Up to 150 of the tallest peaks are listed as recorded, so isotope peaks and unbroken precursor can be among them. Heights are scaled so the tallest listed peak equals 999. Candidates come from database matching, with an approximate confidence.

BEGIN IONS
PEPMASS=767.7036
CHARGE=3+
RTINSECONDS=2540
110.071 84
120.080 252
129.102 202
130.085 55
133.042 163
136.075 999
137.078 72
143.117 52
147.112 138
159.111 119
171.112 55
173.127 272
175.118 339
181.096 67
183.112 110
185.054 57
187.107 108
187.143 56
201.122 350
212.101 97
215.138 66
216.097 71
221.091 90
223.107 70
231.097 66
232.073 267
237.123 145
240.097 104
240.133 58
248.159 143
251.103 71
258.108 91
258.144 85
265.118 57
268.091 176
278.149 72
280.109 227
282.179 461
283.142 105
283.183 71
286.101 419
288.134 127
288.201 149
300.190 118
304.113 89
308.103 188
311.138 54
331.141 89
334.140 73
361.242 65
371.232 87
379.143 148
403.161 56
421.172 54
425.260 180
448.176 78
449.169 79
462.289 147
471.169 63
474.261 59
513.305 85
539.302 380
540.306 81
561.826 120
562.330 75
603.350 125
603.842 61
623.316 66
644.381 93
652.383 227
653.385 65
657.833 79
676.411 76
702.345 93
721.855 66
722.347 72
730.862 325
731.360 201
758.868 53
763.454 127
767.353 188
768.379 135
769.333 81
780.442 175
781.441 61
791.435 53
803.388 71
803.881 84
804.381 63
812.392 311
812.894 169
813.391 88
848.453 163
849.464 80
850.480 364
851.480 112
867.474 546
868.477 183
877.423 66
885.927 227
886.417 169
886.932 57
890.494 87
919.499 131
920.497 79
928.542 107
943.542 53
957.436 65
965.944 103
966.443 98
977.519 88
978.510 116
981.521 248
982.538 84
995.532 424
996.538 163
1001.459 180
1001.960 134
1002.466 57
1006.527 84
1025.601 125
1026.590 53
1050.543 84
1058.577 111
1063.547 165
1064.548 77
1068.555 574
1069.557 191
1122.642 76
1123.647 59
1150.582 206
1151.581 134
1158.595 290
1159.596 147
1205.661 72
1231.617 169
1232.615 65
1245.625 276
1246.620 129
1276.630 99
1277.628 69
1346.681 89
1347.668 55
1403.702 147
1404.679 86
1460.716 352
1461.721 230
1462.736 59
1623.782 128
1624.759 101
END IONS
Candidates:
  LSVAC(cam)FYGGTSYQSQINHIR (prob. 99%)
Monoisotopic mass: 2300.1008 Da; Share of listed intensity explained: 59%; Cleavages seen: 18 of 19; Order taken from the database: L1-S2
Identified fragments:
175.118 y1
288.201 y2
425.260 y3
539.302 y4
652.383 y5
780.442 y6
867.474 y7
995.532 y8
1158.595 y9
1245.625 y10
623.316 y10^2+
1346.681 y11
1403.702 y12
702.345 y12^2+
1460.716 y13
730.862 y13^2+
1623.782 y14
812.392 y14^2+
885.927 y15^2+
965.944 y16^2+
1001.459 y17^2+
201.122 b2
300.190 b3
977.519 y8-H2O
978.510 y8-NH3
721.855 y13-H2O^2+
722.347 y13-NH3^2+
803.388 y14-H2O^2+
803.881 y14-NH3^2+
957.436 y16-NH3^2+
183.112 b2-H2O
282.179 b3-H2O
173.127 a2
143.117 internal-VA-CO
159.111 internal-SV-CO
171.112 internal-VA
187.107 internal-SV
216.097 internal-QS
221.091 internal-YG
223.107 internal-SY-CO
232.073 internal-AC(cam)
240.133 internal-SVA-H2O
251.103 internal-SY
258.144 internal-SVA
280.109 internal-C(cam)F-CO
283.142 internal-FY-CO
308.103 internal-C(cam)F
311.138 internal-FY
331.141 internal-VAC(cam)
379.143 internal-AC(cam)F
471.169 internal-C(cam)FY
110.071 immonium H
120.080 immonium F
133.042 immonium C(cam)
136.075 immonium Y
137.078 immonium Y 13C
283.183 b3-H2O 13C
540.306 y4 13C
653.385 y5 13C
731.360 y13^2+ 13C
781.441 y6 13C
804.381 y14-NH3^2+ 13C
812.894 y14^2+ 13C
813.391 y14^2+ 13C2
868.477 y7 13C
966.443 y16^2+ 13C
996.538 y8 13C
1001.960 y17^2+ 13C
1002.466 y17^2+ 13C2
1159.596 y9 13C
1246.620 y10 13C
1461.721 y13 13C
1462.736 y13 13C2

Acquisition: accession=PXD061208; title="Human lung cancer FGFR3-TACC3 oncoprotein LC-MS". Sample species: Homo sapiens. The sample: strain: A549; material: cell lysate immunoprecipitate; extract: anti-FLAG immunoprecipitation. The proteins were cleaved with trypsin. Mass spectrometer Orbitrap Exploris 480, fragmentation HCD.